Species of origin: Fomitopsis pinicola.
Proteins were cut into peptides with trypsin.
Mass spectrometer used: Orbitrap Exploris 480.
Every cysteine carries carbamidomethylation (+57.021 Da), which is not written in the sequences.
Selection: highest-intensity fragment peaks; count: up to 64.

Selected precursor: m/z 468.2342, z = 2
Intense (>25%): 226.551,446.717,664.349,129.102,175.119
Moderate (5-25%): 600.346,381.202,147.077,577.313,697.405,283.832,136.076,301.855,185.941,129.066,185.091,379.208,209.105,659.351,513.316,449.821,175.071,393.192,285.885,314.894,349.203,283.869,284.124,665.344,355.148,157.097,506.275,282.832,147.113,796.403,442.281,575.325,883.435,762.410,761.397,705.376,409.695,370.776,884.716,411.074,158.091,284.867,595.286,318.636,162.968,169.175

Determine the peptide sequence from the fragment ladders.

A precursor at m/z 468.2342 with charge 2+ means a neutral mass of 934.454 Da.

y ladder from the C-terminus, baseline water + proton = 19.018:
y1 175.119: +156.101 = R
y3 393.192: +218.073 = a mass that would fit A + M(+15.99), or M + S
y4 506.275: +113.083 = L/I
y5 577.313: +71.038 = A
y6 664.349: +87.036 = S
y7 761.397: +97.048 = P
Spacing between the final y ion and MH+: 174.06 = maybe S + S

These singly charged ions give only part of the sequence: (174.06 Da)PSAL(218.073 Da)R. I and L are not distinguished.

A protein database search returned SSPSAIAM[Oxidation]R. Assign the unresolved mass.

- SS: calculated 174.064, observed 174.06
- AM[Oxidation]: calculated 218.073, observed 218.073
Whole peptide: calculated 934.454 Da, measured 934.454.

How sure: high, 99%
Peaks accounted for:
- a2, 147.077
- y1-NH3, 158.091
- b2, 175.071
- y1, 175.119
- y7-CH4SO++, 349.203
- y7++, 381.202
- y3, 393.192
- y4-CH4SO, 442.281
- y4, 506.275
- y5-CH4SO, 513.316
- y5, 577.313
- y6-CH4SO, 600.346
- y6, 664.349
- y7, 761.397